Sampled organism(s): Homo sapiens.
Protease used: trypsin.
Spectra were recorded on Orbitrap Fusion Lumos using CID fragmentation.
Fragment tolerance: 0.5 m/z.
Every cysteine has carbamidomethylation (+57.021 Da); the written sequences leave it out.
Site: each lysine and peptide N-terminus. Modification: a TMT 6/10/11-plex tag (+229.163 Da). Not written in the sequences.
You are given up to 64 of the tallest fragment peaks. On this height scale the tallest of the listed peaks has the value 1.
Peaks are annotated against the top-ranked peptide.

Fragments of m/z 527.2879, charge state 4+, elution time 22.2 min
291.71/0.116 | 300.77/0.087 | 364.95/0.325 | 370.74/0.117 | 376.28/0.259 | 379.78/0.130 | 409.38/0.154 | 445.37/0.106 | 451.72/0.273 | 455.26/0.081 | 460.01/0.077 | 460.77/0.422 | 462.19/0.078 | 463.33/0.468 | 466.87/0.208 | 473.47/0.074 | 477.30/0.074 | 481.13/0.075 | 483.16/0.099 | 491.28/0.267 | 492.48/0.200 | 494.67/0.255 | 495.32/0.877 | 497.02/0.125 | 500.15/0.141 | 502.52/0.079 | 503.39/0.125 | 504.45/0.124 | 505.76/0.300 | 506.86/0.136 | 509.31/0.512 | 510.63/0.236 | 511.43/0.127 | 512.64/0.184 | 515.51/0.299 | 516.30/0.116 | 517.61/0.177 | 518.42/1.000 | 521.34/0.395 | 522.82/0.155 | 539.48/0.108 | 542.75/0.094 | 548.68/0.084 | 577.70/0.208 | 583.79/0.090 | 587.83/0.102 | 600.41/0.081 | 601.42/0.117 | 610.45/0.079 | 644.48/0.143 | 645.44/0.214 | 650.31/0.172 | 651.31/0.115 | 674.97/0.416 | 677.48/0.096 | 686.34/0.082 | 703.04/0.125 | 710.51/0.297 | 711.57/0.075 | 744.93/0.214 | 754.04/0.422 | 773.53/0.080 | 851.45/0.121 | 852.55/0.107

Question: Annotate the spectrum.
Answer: [(376.28, "y_1"), (409.38, "b_3^2"), (463.33, "y_2"), (466.87, "b_4^2"), (587.83, "y_9^2"), (600.41, "y_3"), (610.45, "b_7^2"), (645.44, "y_10^2"), (674.97, "b_8^2"), (703.04, "y_11^2"), (710.51, "b_9^2"), (754.04, "b_10^2")]

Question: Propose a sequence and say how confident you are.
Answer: KDDDSLSEASHSK (0.99)

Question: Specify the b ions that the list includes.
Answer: b3, b4, b7, b8, b9 and b10.

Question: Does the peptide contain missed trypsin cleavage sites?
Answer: Missed after K1; count 1.

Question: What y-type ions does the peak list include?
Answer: y1, y2, y3, y9, y10 and y11.